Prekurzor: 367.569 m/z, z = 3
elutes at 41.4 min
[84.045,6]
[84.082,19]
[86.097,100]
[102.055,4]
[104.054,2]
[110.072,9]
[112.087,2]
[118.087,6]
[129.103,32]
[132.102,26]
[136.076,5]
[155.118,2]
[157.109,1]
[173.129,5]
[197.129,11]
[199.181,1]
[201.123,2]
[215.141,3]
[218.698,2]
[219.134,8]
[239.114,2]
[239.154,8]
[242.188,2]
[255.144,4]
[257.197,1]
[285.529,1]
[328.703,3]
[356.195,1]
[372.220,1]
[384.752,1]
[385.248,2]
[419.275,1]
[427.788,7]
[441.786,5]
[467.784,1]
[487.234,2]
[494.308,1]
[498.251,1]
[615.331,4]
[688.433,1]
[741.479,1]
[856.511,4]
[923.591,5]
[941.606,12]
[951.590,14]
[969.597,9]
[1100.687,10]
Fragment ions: 132.102 -> y1 +L, 219.134 -> y2 +S, 688.433 -> y6, 328.703 -> b5²⁺, 385.248 -> b6²⁺ +I, 441.786 -> b7²⁺ +L, 969.597 -> b8 +S, 201.123 -> y2-H2O, 951.590 -> b8-H2O, 941.606 -> a8, 1100.687 -> parent, 84.045 -> imm Q-NH3, 84.082 -> imm K-NH3, 86.097 -> imm L/I, 112.087 -> imm R-NH3
Interpretation: RQKSRILSL [99%]
Modified residues: none | Calculated mass: 1099.6826 Da | Bond coverage: 5 of 8 | Protein match: U3 small nucleolar RNA-associated protein 4 homolog (UTP4, Q969X6) | Position in protein: 143-151 | Observed mass: 1099.685 Da | Order not fixed by the main ion series: R1-K3, S4-R5

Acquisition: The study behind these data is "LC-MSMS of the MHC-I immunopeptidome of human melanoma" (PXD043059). The sample was sourced from Homo sapiens. Recorded for this sample: extract: MHC class I immunoprecipitated peptides. Take into account that no protease digestion was applied to these peptides. Spectrometer: orbitrap.